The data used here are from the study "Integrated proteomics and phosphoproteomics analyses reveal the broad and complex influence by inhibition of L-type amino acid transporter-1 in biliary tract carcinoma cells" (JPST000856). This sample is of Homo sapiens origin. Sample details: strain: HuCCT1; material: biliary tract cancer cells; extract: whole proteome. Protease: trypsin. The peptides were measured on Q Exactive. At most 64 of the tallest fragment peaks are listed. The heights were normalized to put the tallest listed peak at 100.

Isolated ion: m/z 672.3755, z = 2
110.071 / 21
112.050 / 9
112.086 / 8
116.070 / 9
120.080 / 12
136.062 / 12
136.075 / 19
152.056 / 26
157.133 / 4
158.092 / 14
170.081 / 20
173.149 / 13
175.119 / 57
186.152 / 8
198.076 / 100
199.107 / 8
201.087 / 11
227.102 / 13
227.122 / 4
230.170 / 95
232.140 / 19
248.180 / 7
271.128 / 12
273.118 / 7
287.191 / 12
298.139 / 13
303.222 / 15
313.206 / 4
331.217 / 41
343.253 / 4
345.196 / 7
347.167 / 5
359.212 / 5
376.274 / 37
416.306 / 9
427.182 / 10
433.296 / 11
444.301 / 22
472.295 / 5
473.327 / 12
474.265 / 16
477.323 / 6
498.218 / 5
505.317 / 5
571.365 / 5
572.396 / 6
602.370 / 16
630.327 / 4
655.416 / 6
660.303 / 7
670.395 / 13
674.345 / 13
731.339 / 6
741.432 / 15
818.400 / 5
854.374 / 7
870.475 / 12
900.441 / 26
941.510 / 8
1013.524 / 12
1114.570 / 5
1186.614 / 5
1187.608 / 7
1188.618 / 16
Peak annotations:
mz,ion
175.119,y1
474.265,y4
674.345,y6
900.441,y8
1013.524,y9
331.217,b1
444.301,b2
670.395,b4
741.432,b5
870.475,b6
941.510,b7
158.092,y1-NH3
273.118,y2-NH3
303.222,a1
416.306,a2
298.139,internal PQ[+0.9840]A
427.182,internal PQ[+0.9840]AE
498.218,internal PQ[+0.9840]AEA
112.086,imm(R-NH3)
230.170,tag ion
Assignment: [+229.1629]-TLPQ[+0.9840]AEALDR
Match confidence: 98%
PTMs: a TMT 6/10/11-plex tag on the N-terminus and deamidation on Q4; Elemental formula: C55[13C]4H99N14[15N]O20; Calculated mass: 1342.7295 Da; Precursor error: +5.1 ppm; Share of listed intensity explained: 43%; Bond coverage: 7 of 9; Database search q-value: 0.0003; Protein's organism: Homo sapiens; Precursor neutral mass: 1342.736 Da; Order taken from the database: P3-Q4, L8-D9